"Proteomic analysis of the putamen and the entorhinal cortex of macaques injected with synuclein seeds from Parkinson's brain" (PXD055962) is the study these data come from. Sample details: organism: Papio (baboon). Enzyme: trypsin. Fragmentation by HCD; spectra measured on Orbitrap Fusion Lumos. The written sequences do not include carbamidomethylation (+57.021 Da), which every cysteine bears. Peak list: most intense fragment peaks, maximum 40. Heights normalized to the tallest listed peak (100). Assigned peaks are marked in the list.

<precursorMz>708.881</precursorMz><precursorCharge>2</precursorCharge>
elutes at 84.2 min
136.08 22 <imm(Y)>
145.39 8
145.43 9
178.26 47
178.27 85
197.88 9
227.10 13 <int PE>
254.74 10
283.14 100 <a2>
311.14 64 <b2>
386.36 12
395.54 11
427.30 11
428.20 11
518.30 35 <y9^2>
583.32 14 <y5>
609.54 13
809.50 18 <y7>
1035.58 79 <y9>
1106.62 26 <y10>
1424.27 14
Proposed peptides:
#1 FYAPELLFFAAK (prob. 90%)
Mods: none
Molecular formula: C73H101N13O16
Monoisotopic mass: 1415.7489 Da
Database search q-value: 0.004
Protein: Albumin (ALB, A0A096MVE5)
Neutral mass: 1415.747 Da
Stretches of unproven order: F1-Y2, P4-E5, F8-K12